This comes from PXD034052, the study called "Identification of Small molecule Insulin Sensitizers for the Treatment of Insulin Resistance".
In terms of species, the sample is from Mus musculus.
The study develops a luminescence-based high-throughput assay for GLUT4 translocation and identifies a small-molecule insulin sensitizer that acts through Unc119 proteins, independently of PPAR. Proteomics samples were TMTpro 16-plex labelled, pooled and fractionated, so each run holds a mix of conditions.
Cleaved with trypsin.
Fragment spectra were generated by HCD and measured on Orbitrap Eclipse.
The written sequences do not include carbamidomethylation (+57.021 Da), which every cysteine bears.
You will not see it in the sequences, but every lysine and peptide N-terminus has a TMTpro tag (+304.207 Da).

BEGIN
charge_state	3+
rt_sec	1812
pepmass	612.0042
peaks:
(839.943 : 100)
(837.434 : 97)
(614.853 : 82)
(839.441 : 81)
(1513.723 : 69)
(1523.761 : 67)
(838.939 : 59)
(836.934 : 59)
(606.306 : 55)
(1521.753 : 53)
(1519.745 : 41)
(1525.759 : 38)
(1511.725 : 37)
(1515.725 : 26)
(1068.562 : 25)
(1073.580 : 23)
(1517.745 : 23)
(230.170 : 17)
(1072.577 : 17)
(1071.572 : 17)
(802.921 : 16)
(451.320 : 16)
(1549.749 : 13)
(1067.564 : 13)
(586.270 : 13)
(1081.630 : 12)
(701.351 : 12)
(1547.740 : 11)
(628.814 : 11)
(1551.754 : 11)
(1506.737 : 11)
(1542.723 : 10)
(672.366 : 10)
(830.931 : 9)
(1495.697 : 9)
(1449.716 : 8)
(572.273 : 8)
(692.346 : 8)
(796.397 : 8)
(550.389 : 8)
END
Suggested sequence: no reliable match
Neutral mass: 1832.991 Da